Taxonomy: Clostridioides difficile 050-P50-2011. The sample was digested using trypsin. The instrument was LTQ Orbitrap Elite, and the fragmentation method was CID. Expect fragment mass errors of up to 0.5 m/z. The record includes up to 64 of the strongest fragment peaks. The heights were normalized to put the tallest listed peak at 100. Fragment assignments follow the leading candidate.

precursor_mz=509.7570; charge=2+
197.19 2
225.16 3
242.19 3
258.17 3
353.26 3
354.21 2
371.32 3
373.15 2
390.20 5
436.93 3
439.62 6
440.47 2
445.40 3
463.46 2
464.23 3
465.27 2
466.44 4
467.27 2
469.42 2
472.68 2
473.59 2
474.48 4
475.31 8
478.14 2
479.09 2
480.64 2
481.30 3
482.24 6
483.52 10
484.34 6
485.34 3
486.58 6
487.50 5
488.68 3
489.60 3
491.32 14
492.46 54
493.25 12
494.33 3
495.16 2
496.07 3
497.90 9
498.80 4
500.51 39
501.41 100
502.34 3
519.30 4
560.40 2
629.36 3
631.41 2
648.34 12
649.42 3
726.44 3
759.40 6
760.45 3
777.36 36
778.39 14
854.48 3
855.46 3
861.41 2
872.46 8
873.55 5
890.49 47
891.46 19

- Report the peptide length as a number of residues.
  It has 8 residues.

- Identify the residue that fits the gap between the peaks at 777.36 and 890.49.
  The separation is 113.13, consistent with leucine or isoleucine (L/I) at residue mass 113.08.

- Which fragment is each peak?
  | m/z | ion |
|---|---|
| 390.20 | y3 +NEK |
| 519.30 | y4 +E |
| 648.34 | y5 +E |
| 777.36 | y6 +E |
| 890.49 | y7 +L |
| 242.19 | b2 +KL |
| 371.32 | b3 +E |
| 629.36 | b5 +EE |
| 872.46 | b7 +NE |
| 258.17 | y2-H2O |
| 631.41 | y5-NH3 |
| 759.40 | y6-H2O |
| 225.16 | b2-NH3 |
| 353.26 | b3-H2O |
| 482.24 | b4-H2O |
| 726.44 | b6-NH3 |
| 854.48 | b7-H2O |
| 855.46 | b7-NH3 |
| 649.42 | y5 M+1 |
| 778.39 | y6 M+1 |
| 873.55 | b7 M+1 |
| 891.46 | y7 M+1 |

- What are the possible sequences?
  KLEEENEK (99%)

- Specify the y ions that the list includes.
  y3, y4, y5, y6 and y7.